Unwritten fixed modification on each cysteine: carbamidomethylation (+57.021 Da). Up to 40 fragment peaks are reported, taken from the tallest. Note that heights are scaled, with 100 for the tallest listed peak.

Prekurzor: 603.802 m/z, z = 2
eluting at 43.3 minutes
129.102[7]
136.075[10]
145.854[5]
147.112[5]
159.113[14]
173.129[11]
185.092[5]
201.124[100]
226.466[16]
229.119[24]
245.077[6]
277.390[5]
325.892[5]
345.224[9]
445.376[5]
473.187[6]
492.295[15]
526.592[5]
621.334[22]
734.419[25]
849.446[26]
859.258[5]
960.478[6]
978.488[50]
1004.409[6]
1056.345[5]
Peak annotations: a2 201.12, y8 978.49, y7 849.45, y6 734.42, b2 229.12, y5 621.33, y4 492.30, y3 345.22, b4 473.19, internal ED 245.08, y8-H2O 960.48
What it could be:
* DIEDLEFAVR: 0.99
Mods: none | Theoretical neutral mass: 1205.5928 Da | Explained intensity: 73% | Bonds covered: 6 of 9 | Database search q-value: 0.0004

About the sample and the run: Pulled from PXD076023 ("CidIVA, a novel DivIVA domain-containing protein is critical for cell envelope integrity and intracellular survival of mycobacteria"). FLAG immunoprecipitation from cell lysates; reduction with TCEP, alkylation with iodoacetamide, trypsin digestion 16 h at 37 °C, C18 cleanup; LC-MS/MS on Orbitrap, Proteome Discoverer results. Experimental condition: organism: Mycobacterium smegmatis; material: cell lysate immunoprecipitate; treatment: anti-FLAG pull-down; time: 12 h growth. Digestion enzyme: trypsin. The fragmentation method was HCD, and the measurements were made on orbitrap.